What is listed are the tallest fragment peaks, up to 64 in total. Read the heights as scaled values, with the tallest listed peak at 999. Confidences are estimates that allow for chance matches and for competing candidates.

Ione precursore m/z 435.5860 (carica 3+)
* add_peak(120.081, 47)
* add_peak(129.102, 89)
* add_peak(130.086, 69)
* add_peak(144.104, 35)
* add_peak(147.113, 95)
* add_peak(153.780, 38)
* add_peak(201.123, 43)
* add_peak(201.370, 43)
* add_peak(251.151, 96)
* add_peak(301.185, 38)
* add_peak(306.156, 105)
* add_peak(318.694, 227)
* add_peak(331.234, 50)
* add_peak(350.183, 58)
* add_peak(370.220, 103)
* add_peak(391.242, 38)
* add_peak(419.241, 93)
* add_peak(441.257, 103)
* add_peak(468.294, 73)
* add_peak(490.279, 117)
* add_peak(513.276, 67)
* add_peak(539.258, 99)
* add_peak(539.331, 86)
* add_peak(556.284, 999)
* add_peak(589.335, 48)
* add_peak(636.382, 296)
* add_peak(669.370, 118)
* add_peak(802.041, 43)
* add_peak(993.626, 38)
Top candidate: (carb)-RVAADLPAHLAK (85%)
Modified residues: carbamylation on the N-terminus | Molecular formula: C57H97N19O16 | Precursor error: +0.1 ppm | Cleavages seen: 8 of 11 | Organism: Trichoplusia ni | Observed mass: 1303.736 Da
What each peak is:
* add_peak(120.081, 47) (unknown)
* add_peak(129.102, 89) (y1-H2O)
* add_peak(130.086, 69) (y1-NH3)
* add_peak(144.104, 35) (unknown)
* add_peak(147.113, 95) (y1)
* add_peak(153.780, 38) (unknown)
* add_peak(201.123, 43) (y2-NH3)
* add_peak(201.370, 43) (unknown)
* add_peak(251.151, 96) (HL internal)
* add_peak(301.185, 38) (unknown)
* add_peak(306.156, 105) (PAH internal)
* add_peak(318.694, 227) (y6++)
* add_peak(331.234, 50) (y3)
* add_peak(350.183, 58) (unknown)
* add_peak(370.220, 103) (b3)
* add_peak(391.242, 38) (unknown)
* add_peak(419.241, 93) (LPAH internal)
* add_peak(441.257, 103) (b4)
* add_peak(468.294, 73) (y4)
* add_peak(490.279, 117) (PAHLA internal)
* add_peak(513.276, 67) (unknown)
* add_peak(539.258, 99) (b5-NH3)
* add_peak(539.331, 86) (y5)
* add_peak(556.284, 999) (b5)
* add_peak(589.335, 48) (unknown)
* add_peak(636.382, 296) (y6)
* add_peak(669.370, 118) (b6)
* add_peak(802.041, 43) (unknown)
* add_peak(993.626, 38) (unknown)

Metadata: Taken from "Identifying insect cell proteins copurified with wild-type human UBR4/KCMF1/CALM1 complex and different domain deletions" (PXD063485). Organism(s): Trichoplusia ni. Conditions of this sample: strain: High Five cells; material: purified recombinant human UBR4/KCMF1/CALM1 complex with copurified insect proteins; extract: HisTrap affinity and size-exclusion purification. Enzyme used for proteolysis: trypsin. Peptides were fragmented with HCD and the spectra were recorded on Orbitrap Exploris 480.